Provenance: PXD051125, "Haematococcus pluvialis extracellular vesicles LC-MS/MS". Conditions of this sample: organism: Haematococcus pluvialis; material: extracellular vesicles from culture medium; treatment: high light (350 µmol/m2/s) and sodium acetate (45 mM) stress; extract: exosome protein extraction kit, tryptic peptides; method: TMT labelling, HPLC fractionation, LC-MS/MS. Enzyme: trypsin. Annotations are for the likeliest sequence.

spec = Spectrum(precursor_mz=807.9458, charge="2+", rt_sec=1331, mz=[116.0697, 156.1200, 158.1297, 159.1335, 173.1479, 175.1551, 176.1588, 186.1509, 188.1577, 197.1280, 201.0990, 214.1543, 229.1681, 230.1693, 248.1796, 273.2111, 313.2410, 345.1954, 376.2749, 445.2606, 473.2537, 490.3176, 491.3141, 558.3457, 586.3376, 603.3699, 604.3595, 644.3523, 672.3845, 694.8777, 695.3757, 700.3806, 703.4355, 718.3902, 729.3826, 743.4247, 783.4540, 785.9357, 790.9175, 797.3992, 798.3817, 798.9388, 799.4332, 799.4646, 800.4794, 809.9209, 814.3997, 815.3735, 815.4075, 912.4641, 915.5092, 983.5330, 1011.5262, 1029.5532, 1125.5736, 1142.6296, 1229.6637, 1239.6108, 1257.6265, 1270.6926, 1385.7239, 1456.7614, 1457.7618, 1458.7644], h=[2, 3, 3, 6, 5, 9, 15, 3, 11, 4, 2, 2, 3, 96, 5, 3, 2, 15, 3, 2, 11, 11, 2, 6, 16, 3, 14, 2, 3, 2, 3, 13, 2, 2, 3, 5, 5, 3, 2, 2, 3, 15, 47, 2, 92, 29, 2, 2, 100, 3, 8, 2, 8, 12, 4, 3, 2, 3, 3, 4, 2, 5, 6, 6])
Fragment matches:
* 376.2749 = y1
* 490.3176 = y2
* 604.3595 = y3
* 703.4355 = y4
* 800.4794 = y5
* 915.5092 = y6
* 1029.5532 = y7
* 1142.6296 = y8
* 1270.6926 = y9
* 345.1954 = b1
* 473.2537 = b2
* 586.3376 = b3
* 700.3806 = b4
* 815.4075 = b5
* 912.4641 = b6
* 1011.5262 = b7
* 1125.5736 = b8
* 1239.6108 = b9
* 783.4540 = y5-NH3
* 797.3992 = b5-H2O
* 798.3817 = b5-NH3
* 445.2606 = a2
* 558.3457 = a3
* 672.3845 = a4
* 983.5330 = a7
* 798.9388 = precursor-H2O 2+
* 799.4332 = precursor-NH3 2+
* 197.1280 = internal PV
* 230.1693 = cleaved tag
Sequence: [+229.1629]-DQLNDPVNNK[+229.1629]
Est. probability: 99%
Modifications: a TMT 6/10/11-plex tag on the N-terminus and a TMT 6/10/11-plex tag on K10; Formula: C63[13C]8H117N17[15N]2O23; Error: -0.5 ppm; Bond coverage: 9 of 9; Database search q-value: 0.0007; Observed mass: 1613.877 Da